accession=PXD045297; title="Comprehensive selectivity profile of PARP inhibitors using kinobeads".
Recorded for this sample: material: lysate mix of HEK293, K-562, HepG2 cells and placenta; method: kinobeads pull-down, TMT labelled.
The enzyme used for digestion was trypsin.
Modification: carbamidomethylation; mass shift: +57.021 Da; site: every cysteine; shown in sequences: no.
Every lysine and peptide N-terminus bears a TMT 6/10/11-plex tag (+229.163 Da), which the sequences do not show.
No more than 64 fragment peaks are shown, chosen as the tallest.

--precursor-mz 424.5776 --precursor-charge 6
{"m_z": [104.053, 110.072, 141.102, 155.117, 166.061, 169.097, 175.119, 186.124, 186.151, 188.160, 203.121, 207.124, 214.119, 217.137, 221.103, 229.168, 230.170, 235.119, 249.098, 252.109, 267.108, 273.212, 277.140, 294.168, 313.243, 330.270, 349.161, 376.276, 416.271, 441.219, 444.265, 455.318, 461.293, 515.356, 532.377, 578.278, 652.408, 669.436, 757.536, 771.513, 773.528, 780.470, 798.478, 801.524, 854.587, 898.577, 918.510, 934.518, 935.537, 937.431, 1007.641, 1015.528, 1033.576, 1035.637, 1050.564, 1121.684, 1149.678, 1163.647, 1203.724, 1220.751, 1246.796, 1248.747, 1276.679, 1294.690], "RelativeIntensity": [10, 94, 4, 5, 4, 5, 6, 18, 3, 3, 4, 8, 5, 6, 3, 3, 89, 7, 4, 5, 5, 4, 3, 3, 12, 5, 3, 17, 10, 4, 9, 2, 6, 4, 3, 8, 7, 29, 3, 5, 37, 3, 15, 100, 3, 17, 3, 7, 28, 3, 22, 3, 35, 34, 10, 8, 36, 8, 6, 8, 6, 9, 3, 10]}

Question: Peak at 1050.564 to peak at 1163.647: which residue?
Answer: The match is leucine or isoleucine (L/I): gap 113.083, residue mass 113.084.

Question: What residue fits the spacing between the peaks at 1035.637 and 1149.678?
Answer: The spacing comes out at 114.041. That corresponds to asparagine (N), residue mass 114.043.

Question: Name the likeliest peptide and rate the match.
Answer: DVKPHNVMIDHEHRK
Reliability: almost certain

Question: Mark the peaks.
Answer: immonium M (104.053), immonium H (110.072), NV-CO internal (186.124), PH-CO internal (207.124), NV internal (214.119), intact tag (230.170), PH internal (235.119), HE-H2O internal (249.098), HN internal (252.109), HE internal (267.108), HR internal (294.168), PHN internal (349.161), y1 (376.276), a2 (416.271), b2 (444.265), KP internal (455.318), y2-NH3 (515.356), y2 (532.377), y3-NH3 (652.408), y3 (669.436), a3 (773.528), y4-H2O (780.470), y4 (798.478), b3 (801.524), b4 (898.577), y5-NH3 (918.510), y5 (935.537), a5 (1007.641), b5 (1035.637), y6 (1050.564), a6 (1121.684), b6 (1149.678), y7 (1163.647), a7 (1220.751), b7 (1248.747), y8-H2O (1276.679), y8 (1294.690)

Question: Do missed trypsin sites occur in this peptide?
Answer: 1, namely after R14.

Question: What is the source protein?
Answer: Casein kinase II subunit alpha (CSNK2A1, P68400), residues 156 to 170 (shared; other genes: 1).

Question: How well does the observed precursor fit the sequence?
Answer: Compared with the calculated m/z (424.5774), the error amounts to +0.5 ppm.

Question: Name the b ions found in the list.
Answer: b2, b3, b4, b5, b6 and b7.